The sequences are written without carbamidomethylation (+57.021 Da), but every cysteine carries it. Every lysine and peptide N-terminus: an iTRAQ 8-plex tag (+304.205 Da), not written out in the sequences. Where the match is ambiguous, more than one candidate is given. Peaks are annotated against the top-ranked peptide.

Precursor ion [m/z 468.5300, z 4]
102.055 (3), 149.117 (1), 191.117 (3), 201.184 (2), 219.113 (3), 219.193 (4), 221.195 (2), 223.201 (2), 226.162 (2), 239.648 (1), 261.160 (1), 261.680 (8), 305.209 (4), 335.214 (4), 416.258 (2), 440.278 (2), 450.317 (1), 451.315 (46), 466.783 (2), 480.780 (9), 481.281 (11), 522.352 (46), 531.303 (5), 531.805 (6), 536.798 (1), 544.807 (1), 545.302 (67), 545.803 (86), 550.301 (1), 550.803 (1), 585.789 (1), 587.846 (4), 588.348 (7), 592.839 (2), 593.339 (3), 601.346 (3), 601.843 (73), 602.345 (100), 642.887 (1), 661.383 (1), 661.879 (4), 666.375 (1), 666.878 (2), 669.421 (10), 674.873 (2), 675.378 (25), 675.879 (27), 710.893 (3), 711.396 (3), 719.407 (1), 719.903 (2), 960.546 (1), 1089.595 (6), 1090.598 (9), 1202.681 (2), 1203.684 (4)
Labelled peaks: y1 +K at 451.315; y1++ at 226.162; y2 +A at 522.352; y2++ at 261.680; y3 +F at 669.421; y3++ at 335.214; b4++ at 416.258; b5 +E at 960.546; b5++ at 480.780; b6 +E at 1089.595; b6++ at 545.302; b7 +L at 1202.681; b7++ at 601.843; b8++ +F at 675.378; b9++ +A at 710.893; b7-H2O++ at 592.839; b8-H2O++ at 666.375; FA-CO internal at 191.117; FA internal at 219.113; LF internal at 261.160; imm E at 102.055; whole tag at 305.209; b5++ isotope at 481.281; b6++ isotope at 545.803; b7++ isotope at 602.345; b8-H2O++ isotope at 666.878; b8++ isotope at 675.879; b9++ isotope at 711.396
Suggested sequence: RIAWEELFAK, high, 99%
Modified residues: only the fixed ones | Chemical formula: C74[13C]14H139N21[15N]2O21 | Precursor mass error: -0.9 ppm | Intensity explained: 88% | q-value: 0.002 | Source protein: transketolase (PHATRDRAFT_29260, B7G5R3) | Location: 308-317 | Taxon: Phaeodactylum tricornutum | Observed mass: 1870.091 Da | Order not fixed by the main ion series: R1-W4

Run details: The biological material was derived from Phaeodactylum tricornutum. Experimental condition: material: cells. Proteins were subjected to digestion with trypsin. The peptides were measured on LTQ Orbitrap Velos.